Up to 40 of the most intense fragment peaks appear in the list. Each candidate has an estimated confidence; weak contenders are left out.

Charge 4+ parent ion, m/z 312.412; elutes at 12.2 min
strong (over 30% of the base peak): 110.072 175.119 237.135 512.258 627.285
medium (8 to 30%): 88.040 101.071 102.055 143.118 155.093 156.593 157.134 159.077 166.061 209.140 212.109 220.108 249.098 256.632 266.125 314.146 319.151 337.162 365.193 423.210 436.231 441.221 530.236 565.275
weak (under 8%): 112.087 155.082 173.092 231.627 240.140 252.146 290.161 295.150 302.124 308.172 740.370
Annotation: 175.119 [y1 +R], 156.593 [y2 2+ +H], 441.221 [y3 +E], 512.258 [y4 +A], 256.632 [y4 2+], 627.285 [y5 +D], 314.146 [y5 2+], 740.370 [y6 +L], 308.172 [b3 +AVH], 436.231 [b4 +Q], 295.150 [y2-NH3], 423.210 [y3-H2O], 212.109 [y3-H2O 2+], 290.161 [b3-H2O], 143.118 [a2], 209.140 [int. VH-CO], 237.135 [int. VH], 266.125 [int. HQ], 337.162 [int. HQA], 365.193 [int. VHQ], 88.040 [Imm-D], 101.071 [Imm-Q], 102.055 [Imm-E], 110.072 [Imm-H], 112.087 [Imm-R-NH3]
Peptide: AVHQALDAEHR
ID confidence: 99%
Share of listed intensity explained: 79%
Backbone bonds with an ion: 8 of 10
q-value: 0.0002

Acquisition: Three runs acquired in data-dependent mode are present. The proteins were cleaved with trypsin. Ion dissociation was performed by HCD.